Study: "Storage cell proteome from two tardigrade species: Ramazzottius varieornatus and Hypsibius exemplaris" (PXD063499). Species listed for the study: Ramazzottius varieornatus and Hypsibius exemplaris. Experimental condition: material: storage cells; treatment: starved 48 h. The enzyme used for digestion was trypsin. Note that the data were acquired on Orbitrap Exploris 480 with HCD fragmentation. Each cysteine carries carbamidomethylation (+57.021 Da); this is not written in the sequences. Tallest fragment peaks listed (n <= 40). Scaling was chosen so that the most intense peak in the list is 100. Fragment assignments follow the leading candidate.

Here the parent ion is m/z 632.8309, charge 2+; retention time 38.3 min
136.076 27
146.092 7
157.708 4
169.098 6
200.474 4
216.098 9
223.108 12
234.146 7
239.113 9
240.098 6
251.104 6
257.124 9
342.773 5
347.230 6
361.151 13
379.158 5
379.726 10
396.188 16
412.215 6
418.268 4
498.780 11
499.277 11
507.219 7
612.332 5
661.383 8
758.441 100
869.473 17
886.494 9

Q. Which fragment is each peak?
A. y2 +SK = 234.146, y3 +L = 347.230, y4 +A = 418.268, y7 +AAT = 661.383, y8 +P = 758.441, y8^2 = 379.726, y9 +Q = 886.494, b2 +YS = 251.104, b3 +Q = 379.158, b4 +Q = 507.219, y9-NH3 = 869.473, y10-H2O^2 = 498.780, y10-NH3^2 = 499.277, b3-H2O = 361.151, a2 = 223.108, int(PA) = 169.098, int(SQ) = 216.098, int(QQ) = 257.124, imm(Y) = 136.076

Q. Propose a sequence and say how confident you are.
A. YSQQPAATALSK - 0.99

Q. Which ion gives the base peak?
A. At m/z 758.441: y8, corresponding to the last 8 residues (PAATALSK), charge 1+.

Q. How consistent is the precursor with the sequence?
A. The error is +1.1 ppm relative to the theoretical m/z of 632.8302.

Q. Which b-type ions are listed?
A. b2, b3 and b4.

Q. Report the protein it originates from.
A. UBA domain-containing protein (RvY_13575-1, A0A1D1VND8, Ramazzottius varieornatus), residues 568 to 579.